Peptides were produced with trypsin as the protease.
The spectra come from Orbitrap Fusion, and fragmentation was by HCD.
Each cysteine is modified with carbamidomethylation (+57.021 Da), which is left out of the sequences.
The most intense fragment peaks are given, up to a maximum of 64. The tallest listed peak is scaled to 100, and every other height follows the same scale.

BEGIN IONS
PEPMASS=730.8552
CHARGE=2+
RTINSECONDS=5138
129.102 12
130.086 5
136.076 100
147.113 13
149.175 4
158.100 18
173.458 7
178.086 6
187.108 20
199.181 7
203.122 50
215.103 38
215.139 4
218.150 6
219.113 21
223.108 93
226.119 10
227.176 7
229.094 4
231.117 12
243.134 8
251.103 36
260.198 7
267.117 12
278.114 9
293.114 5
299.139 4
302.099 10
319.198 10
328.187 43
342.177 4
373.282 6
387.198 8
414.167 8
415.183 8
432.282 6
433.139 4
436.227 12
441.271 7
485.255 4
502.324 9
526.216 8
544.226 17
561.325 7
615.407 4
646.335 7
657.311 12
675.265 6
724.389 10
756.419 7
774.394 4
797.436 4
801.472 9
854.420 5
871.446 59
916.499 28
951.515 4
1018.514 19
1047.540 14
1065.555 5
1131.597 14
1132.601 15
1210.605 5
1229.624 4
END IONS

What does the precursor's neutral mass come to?
Subtract 1.00728 from the m/z and multiply the result by 2: 1459.696 Da.

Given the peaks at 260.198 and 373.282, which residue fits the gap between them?
The observed gap, 113.084, agrees with the residue mass of leucine or isoleucine (L/I), 113.084.

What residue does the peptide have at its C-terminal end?
That is lysine (K).

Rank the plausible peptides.
SYYMN(+0.98)GEIEIIK (firm, 99%)

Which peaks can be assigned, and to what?
y1 +K 147.113 | y2 +I 260.198 | y3 +I 373.282 | y4 +E 502.324 | y5 +I 615.407 | y7 +GE 801.472 | y8 +N(+0.98) 916.499 | y9 +M 1047.540 | y10 +Y 1210.605 | b2 +SY 251.103 | b3 +Y 414.167 | y1-H2O 129.102 | y1-NH3 130.086 | a2 223.108 | int N(+0.98)GE 302.099 | int N(+0.98)GEI 415.183 | int MN(+0.98)GE 433.139 | imm(Y) 136.076

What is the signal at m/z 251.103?
Ion b2 is the peak at m/z 251.103: the first 2 residues (SY), charge 1+.

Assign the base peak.
The peak at m/z 136.076 is assigned to imm(Y), which represents the immonium ion of tyrosine.

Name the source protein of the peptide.
MORN repeat protein (HMPREF0397_0957, D5RCM2), residues 41 to 52.